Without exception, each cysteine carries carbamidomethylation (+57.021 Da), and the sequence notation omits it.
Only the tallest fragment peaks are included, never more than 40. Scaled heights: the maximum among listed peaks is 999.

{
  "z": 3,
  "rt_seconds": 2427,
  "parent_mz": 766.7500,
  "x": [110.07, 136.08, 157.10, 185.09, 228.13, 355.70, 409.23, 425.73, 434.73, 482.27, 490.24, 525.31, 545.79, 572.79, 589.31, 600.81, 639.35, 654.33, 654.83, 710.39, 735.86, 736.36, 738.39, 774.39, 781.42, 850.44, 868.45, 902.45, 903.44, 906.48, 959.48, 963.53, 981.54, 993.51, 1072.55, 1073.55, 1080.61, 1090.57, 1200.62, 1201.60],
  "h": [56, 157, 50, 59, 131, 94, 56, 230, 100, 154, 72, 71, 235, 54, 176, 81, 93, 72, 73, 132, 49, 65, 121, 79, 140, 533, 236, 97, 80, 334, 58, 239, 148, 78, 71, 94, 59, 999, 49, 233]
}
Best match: TPVVQNAASIVQPSPAHVGQQGL
ID confidence: secure
PTMs: none | Formula: C100H164N30O32 | Precursor mass error: +6.7 ppm | Bonds covered: 11 of 22 | Organism: Homo sapiens | Precursor neutral mass: 2297.228 Da
Peaks accounted for: 1090.57 is y11+, 850.44 is b9-H2O+, 906.48 is y9+, 963.53 is b10-H2O+, 868.45 is b9+, 545.79 is y11++, 1201.60 is y12-NH3+, 589.31 is int PSPAHV, 981.54 is b10+, 781.42 is b8+, 710.39 is b7+, 228.13 is int VQ, 738.39 is y7+, 1073.55 is y11-NH3+, 639.35 is b6+, 600.81 is y12-H2O++, 993.51 is y10+, 490.24 is int PSPAH, 525.31 is b5+, 1072.55 is y11-H2O+, 1080.61 is b11+, 185.09 is int PS, 110.07 is Imm-H, 157.10 is int VG, 1200.62 is y12-H2O+

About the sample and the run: Sampled organism(s): Homo sapiens. Fragmentation by HCD.